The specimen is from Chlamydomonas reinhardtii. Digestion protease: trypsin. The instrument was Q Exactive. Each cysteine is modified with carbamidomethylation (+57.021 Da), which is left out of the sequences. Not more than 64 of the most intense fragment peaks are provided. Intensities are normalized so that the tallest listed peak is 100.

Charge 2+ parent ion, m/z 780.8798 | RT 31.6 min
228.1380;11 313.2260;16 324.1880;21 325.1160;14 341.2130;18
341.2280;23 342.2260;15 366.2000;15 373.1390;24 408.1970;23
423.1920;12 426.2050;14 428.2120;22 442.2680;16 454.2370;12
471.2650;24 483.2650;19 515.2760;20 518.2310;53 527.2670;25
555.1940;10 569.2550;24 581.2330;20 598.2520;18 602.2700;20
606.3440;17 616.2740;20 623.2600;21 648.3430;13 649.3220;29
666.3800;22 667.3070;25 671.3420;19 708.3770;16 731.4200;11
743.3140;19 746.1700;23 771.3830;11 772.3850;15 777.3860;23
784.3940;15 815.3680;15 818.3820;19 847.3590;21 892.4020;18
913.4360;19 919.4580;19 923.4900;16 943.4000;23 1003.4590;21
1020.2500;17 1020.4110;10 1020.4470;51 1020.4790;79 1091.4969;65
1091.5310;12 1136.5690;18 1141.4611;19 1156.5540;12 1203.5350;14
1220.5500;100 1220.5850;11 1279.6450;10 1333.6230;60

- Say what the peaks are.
  y5 = 648.3430 | y6 +E = 777.3860 | y7 +D = 892.4020 | y8 +Q = 1020.4790 | y9 +A = 1091.4969 | y10 +E = 1220.5500 | y11 +I = 1333.6230 | y11++ = 667.3070 | b2 +NL = 228.1380 | b3 +I = 341.2130 | b7 = 784.3940 | b8 +E = 913.4360 | y4-NH3 = 518.2310 | y8-NH3 = 1003.4590 | y10-NH3 = 1203.5350 | y10-NH3++ = 602.2700 | b3-NH3 = 324.1880 | b10-H2O = 1136.5690 | a3 = 313.2260 | QDE internal = 373.1390

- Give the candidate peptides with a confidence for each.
  NLIEAQDEIQEMK
Assignment confidence: 0.99
Competing matches: none in contention

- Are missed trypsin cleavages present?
  Missed cleavages: none.

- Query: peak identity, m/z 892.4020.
  m/z 892.4020 = y7; the last 7 residues (DEIQEMK), charge 1+.